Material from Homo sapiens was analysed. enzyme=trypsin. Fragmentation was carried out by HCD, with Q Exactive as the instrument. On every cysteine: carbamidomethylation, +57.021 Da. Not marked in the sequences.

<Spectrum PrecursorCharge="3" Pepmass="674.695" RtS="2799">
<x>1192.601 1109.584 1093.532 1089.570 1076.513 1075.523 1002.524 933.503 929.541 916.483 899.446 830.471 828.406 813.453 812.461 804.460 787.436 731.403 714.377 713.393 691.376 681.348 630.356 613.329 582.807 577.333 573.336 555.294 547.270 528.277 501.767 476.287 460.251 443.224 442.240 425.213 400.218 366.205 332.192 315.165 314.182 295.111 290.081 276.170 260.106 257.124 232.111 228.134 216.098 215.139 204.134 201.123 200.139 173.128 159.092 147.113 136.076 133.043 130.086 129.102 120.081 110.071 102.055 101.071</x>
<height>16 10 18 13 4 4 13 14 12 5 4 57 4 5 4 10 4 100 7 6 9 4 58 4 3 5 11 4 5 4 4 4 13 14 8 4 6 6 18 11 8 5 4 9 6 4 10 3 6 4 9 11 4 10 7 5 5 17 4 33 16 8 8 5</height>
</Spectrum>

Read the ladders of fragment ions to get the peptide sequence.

At charge 3+, a precursor m/z of 674.695 gives a neutral mass of 2021.063 Da.

Start at 19.018 (water plus a proton) and follow the y series from the C-terminus:
y1 147.113: +128.095 = K
y2 204.134: +57.021 = G
y3 332.192: +128.058 = Q
y4 460.251: +128.059 = Q
y5 573.336: +113.085 = L/I
y6 630.356: +57.020 = G
y7 731.403: +101.047 = T
y8 830.471: +99.068 = V
y9 929.541: +99.070 = V
y10 1089.570: +160.029 = C(+57.02)
Difference between MH+ and the last y ion: 932.50 = an unassigned stretch

Beginning at a proton (1.007), read the b ions from the N-terminus:
b2 276.170: +275.163 = possibly F + K
b4 476.287: +200.117 = possibly L/I + S, or T + V
b5 577.333: +101.046 = T
b6 691.376: +114.043 = N
b7 804.460: +113.084 = L/I
b8 933.503: +129.043 = E
b9 1093.532: +160.029 = C(+57.02)
b10 1192.601: +99.069 = V

What the steps support is [gap 275.163][gap 200.117]TNLECVVTGLQQGK; they leave the rest open. L stands for leucine or isoleucine, which have the same mass.

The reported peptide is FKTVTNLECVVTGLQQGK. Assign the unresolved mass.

275.163: FK, 275.163 by calculation
200.117: TV, 200.116 by calculation
Calculated mass 2021.062 Da; observed 2021.063 Da.

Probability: 98%
Identified fragments:
y7	731.403
y6	630.356
y8	830.471
y1-H2O	129.102
y3	332.192
b9	1093.532
Imm-C(cam)	133.043
Imm-F	120.081
b10	1192.601
y4-NH3	443.224
b8	933.503
y4	460.251
y10	1089.570
y9	929.541
y5	573.336
y3-NH3	315.165
internal TV	201.123
internal CV-CO	232.111
internal TV-CO	173.128
b7	804.460
b2	276.170
y2	204.134
b6	691.376
Imm-E	102.055
y4-H2O	442.240
y3-H2O	314.182
y7-NH3	714.377
internal CV	260.106
internal TGLQ	400.218
internal TN	216.098
y7 2+	366.205
y7-H2O	713.393
y1	147.113
b9 2+	547.270
b5	577.333
b8-NH3	916.483
Imm-Q	101.071
y8-H2O	812.461
b9-NH3	1076.513
internal QQ	257.124
y6-NH3	613.329
b7-NH3	787.436
b4	476.287
y1-NH3	130.086
internal NL-CO	200.139
b9-H2O	1075.523
internal EC	290.081
internal NL	228.134